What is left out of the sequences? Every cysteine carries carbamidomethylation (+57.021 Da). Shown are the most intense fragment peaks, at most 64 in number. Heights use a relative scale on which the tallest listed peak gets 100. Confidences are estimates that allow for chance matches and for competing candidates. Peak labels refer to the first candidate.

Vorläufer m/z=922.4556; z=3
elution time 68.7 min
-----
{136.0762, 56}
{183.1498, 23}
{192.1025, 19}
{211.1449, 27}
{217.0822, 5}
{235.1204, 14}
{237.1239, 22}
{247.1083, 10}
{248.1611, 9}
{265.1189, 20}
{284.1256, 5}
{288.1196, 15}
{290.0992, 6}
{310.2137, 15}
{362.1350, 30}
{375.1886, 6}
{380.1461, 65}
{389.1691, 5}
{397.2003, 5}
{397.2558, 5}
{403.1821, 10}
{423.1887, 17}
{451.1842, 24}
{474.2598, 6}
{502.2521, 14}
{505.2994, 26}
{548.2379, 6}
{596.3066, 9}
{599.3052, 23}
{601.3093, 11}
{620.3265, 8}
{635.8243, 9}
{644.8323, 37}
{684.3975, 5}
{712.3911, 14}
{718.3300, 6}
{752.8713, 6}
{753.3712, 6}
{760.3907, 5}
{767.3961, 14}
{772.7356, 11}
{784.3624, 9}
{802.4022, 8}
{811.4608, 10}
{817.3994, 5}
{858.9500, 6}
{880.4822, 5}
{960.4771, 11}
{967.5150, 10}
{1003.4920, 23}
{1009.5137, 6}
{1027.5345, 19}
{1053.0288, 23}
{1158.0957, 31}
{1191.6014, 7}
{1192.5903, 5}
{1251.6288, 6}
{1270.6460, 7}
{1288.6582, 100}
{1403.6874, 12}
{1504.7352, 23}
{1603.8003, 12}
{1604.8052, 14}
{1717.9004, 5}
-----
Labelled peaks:
248.1611,y2 +TK
505.2994,y5 +SGL
620.3265,y6 +D
767.3961,y7 +F
880.4822,y8 +I
967.5150,y9 +S
1191.6014,y11 +HS
596.3066,y11 2+
1288.6582,y12 +P
644.8323,y12 2+
1403.6874,y13 +D
1504.7352,y14 +T
752.8713,y14 2+
1603.8003,y15 +V
802.4022,y15 2+
858.9500,y16 2+ +I
1003.4920,y19 2+ +SSD
1053.0288,y20 2+ +V
1158.0957,y22 2+ +PI
265.1189,b2 +YT
380.1461,b3 +D
451.1842,b4 +A
548.2379,b5 +P
760.3907,b7 +IV
1270.6460,y12-H2O
635.8243,y12-H2O 2+
247.1083,b2-H2O
362.1350,b3-H2O
237.1239,a2
423.1887,a4
183.1498,internal PI-CO
211.1449,internal PI
217.0822,internal TD
235.1204,internal PH
284.1256,internal DAP
288.1196,internal TDA
290.0992,internal SSD
310.2137,internal PIV
389.1691,internal VSSD
403.1821,internal SSDI
599.3052,internal PIVSSD
136.0762,imm Y
753.3712,y14 2+ isotope
1604.8052,y15 isotope
Potential peptides:
1. YTDAPIVSSDIVTDPHSSIFDSGLTK	confident, 99%
Molecular formula: C122H189N29O44
Precursor error: +0.2 ppm
Explained intensity: 82%
Measured neutral mass: 2764.345 Da

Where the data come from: Enzymatic digestion was performed using trypsin. MS instrument: Q Exactive | fragmentation: HCD.